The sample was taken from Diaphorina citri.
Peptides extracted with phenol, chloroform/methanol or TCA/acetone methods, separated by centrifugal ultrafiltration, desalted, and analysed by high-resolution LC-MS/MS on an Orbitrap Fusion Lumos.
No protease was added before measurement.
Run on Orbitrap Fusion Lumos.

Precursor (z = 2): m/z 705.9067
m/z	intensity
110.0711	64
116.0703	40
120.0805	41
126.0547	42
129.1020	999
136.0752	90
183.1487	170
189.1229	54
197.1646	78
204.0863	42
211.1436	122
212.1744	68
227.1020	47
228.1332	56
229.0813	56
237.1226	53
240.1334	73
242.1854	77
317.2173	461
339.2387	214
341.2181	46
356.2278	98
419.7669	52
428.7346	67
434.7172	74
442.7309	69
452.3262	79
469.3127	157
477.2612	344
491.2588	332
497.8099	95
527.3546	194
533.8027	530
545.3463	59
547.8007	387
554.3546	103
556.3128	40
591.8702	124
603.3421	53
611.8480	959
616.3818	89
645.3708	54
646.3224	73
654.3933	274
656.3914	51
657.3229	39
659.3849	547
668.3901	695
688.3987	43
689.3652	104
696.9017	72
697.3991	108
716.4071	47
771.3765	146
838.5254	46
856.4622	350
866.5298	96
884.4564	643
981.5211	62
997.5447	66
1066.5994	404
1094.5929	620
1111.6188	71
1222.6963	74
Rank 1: (+42.01)-ADSGKRNIPIKLG (confidence 0.99)
Modifications: acetylation on the N-terminus
Mass error: -0.2 ppm
Matched intensity: 61%
Backbone bonds with an ion: 7 of 12
Measured neutral mass: 1409.799 Da
Annotated peaks:
ion	m/z
internal IP-CO	183.1487
y2+	189.1229
internal IP	211.1436
internal NI	228.1332
b2+	229.0813
internal IK	242.1854
y3+	317.2173
internal PIK	339.2387
b8++	442.7309
internal IPIK	452.3262
b9++	491.2588
y5+	527.3546
b10++	547.8007
y11++	591.8702
b11++	611.8480
b12-H2O++	659.3849
b12++	668.3901
precursor-H2O++	696.9017
precursor-NH3++	697.3991
b7+	771.3765
a8+	856.4622
b8+	884.4564
a10+	1066.5994
b10+	1094.5929
b11+	1222.6963